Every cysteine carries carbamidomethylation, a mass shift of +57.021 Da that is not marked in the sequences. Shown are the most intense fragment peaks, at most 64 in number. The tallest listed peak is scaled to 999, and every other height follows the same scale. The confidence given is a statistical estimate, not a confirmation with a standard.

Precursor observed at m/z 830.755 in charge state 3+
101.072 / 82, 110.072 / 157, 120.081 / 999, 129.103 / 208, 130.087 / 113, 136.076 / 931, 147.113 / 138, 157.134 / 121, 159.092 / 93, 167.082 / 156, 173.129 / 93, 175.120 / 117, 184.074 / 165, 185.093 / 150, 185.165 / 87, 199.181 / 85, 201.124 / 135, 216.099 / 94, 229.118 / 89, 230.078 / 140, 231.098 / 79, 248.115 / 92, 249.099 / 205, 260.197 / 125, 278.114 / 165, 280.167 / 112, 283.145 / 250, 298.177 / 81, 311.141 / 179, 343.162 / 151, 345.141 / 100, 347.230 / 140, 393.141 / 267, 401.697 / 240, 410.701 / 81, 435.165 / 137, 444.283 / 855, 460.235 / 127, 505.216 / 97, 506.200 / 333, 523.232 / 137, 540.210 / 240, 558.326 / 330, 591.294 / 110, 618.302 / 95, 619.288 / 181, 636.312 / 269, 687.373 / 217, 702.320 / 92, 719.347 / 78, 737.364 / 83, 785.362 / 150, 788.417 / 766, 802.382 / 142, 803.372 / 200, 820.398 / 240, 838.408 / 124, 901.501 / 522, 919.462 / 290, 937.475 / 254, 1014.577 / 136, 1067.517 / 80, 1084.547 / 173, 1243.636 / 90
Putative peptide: QHGEAITTVFYNDLITENPSLK
Chance of being right: 99%
Mods: none
Chemical formula: C111H172N28O37
Measured neutral mass: 2489.243 Da
Peak labels:
120.081 Imm-F
136.076 Imm-Y
444.283 y4
788.417 y7
901.501 y8
506.200 b5-NH3
558.326 y5
919.462 b9-H2O
636.312 b6
393.141 internal YND
937.475 b9
283.145 internal FY-CO
820.398 b8-H2O
540.210 internal FYND
687.373 y6
129.103 y1-H2O
249.099 b2-NH3
619.288 b6-NH3
311.141 internal FY
1084.547 b10
278.114 internal YN
110.072 Imm-H
167.082 internal PS-H2O
343.162 internal NDL
185.093 internal PS
230.078 internal ND
347.230 y3
147.113 y1
435.165 b4-NH3
523.232 b5
1014.577 y9
201.124 internal TV
460.235 b9-H2O++
260.197 y2
838.408 b8
130.087 y1-NH3
280.167 internal PSL-H2O
345.141 internal TEN
505.216 b5-H2O
618.302 b6-H2O
173.129 internal TV-CO
248.115 b2-H2O
229.118 internal DL
737.364 b7
101.072 a1
298.177 internal PSL
410.701 b8-H2O++
1067.517 b10-NH3
231.098 internal TE
719.347 b7-H2O

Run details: The sample was prepared from Neurospora crassa. Sample details: strain: FGSC 2489; genotype: wild type; medium: Vogel's salts, pre-grown on 2% sucrose; treatment: cellobiose; dose: 0.5%; time: 2 minute. Digestion enzyme: trypsin. Measurements were performed with Q Exactive as the instrument.